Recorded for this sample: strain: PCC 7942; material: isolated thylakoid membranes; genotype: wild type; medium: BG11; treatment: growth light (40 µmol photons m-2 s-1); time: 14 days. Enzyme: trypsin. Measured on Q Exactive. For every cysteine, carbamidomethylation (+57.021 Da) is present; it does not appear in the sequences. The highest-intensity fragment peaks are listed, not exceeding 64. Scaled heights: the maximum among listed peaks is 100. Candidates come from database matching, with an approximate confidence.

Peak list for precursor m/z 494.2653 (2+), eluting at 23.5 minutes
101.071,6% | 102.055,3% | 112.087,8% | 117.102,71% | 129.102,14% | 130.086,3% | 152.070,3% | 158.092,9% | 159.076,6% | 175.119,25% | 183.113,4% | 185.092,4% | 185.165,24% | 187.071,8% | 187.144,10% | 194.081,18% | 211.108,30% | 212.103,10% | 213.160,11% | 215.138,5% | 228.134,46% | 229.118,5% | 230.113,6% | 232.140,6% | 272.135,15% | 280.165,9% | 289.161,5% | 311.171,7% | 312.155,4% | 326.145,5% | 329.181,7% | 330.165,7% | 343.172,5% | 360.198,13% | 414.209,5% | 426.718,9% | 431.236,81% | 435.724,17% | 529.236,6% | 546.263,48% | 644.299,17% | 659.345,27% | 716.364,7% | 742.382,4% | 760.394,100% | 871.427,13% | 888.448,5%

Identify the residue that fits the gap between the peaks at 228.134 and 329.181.
The difference is 101.047, which corresponds to threonine (T), residue mass 101.048.

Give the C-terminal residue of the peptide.
The residue is arginine (R).

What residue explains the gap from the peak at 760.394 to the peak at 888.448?
The peaks are 128.054 apart, matching glutamine (Q) with residue mass 128.059.

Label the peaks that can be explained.
101.071	imm. Q
112.087	imm. R-NH3
158.092	y1-NH3
159.076	internal DA-CO
175.119	y1
187.071	internal DA
187.144	internal TL-CO
211.108	b2-NH3
212.103	internal QT-H2O
215.138	internal TL
228.134	b2
229.118	internal LD
230.113	internal QT
272.135	y2-NH3
289.161	y2
311.171	b3-H2O
312.155	b3-NH3
329.181	b3
330.165	internal TLD
343.172	y3-NH3
360.198	y3
414.209	y4-NH3
431.236	y4
435.724	y8-H2O++
529.236	y5-NH3
546.263	y5
659.345	y6
742.382	y7-H2O
760.394	y7
871.427	y8-NH3
888.448	y8

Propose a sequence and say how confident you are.
VQTLDAANR
Reliability: 0.99
Other possibilities: none in contention

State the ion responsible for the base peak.
m/z 760.394 corresponds to y7, i.e. the last 7 residues (TLDAANR), charge 1+.

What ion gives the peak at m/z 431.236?
m/z 431.236, ion y4, the last 4 residues (AANR), charge 1+.

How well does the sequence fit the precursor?
+1.6 ppm, based on a calculated m/z of 494.2645.